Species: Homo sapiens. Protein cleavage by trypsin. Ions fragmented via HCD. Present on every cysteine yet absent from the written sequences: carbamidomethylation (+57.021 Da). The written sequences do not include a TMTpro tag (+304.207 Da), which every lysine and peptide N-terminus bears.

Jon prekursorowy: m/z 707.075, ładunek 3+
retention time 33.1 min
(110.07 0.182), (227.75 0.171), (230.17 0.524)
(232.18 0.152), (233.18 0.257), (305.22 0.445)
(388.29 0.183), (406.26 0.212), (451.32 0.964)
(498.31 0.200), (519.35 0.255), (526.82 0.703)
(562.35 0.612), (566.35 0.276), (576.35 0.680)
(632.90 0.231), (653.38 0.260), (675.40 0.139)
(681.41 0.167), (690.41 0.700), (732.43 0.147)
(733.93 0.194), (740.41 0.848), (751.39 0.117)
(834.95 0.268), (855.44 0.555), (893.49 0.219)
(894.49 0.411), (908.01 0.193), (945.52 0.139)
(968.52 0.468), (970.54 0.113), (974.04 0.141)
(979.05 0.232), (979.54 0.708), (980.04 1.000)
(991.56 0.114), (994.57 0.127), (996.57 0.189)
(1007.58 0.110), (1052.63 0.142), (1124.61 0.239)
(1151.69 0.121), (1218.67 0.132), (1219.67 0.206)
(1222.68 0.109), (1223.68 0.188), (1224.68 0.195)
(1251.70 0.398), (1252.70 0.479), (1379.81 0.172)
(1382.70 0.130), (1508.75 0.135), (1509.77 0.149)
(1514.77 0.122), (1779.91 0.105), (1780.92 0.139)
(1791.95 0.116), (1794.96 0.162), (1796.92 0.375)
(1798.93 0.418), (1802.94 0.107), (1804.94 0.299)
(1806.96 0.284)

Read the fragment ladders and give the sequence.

The precursor's neutral mass is 2118.203 Da, given m/z 707.075 and charge 3+.

Here is the y series, read from the C-terminus and starting from water plus a proton (19.018):
y1 451.32: +432.30 = K(+304.21)
y2 566.35: +115.03 = D
y3 653.38: +87.03 = S
y4 740.41: +87.03 = S
y5 855.44: +115.03 = D
y6 968.52: +113.08 = L/I
y? 1124.61: +156.09 = a mass that would fit R, or G + V
y? 1382.70: +258.09 = possibly E + E
Step from the last y ion to MH+: 736.51 = K(+304.21) with the terminal +304.21

Start at 1.007 (a proton) and follow the b series from the N-terminus:
b? 1052.63: +1051.62 = an unresolved gap
b? 1151.69: +99.06 = V
b? 1379.81: +228.12 = a mass that would fit D + L/I, or E + V

Across the two ladders, b 1052.63 to the complement of y 1124.61: 57.02 = G

Sequence with mass gaps: K[258.09]GVLDSSDK. Mass does not tell L from I, so L stands for either.

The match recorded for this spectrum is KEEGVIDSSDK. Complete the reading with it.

EE weighs 258.085, for the gap of 258.09.
Total: 2118.199 Da calculated, 2118.203 Da from the precursor.

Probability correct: 99%
Annotation: [(451.32, "y1"), (566.35, "y2"), (653.38, "y3"), (740.41, "y4"), (855.44, "y5"), (968.52, "y6"), (1124.61, "y8"), (1382.70, "y10"), (498.31, "b3++"), (1052.63, "b4"), (526.82, "b4++"), (1151.69, "b5"), (576.35, "b5++"), (632.90, "b6++"), (1379.81, "b7"), (690.41, "b7++"), (733.93, "b8++"), (834.95, "b10++"), (305.22, "whole tag")]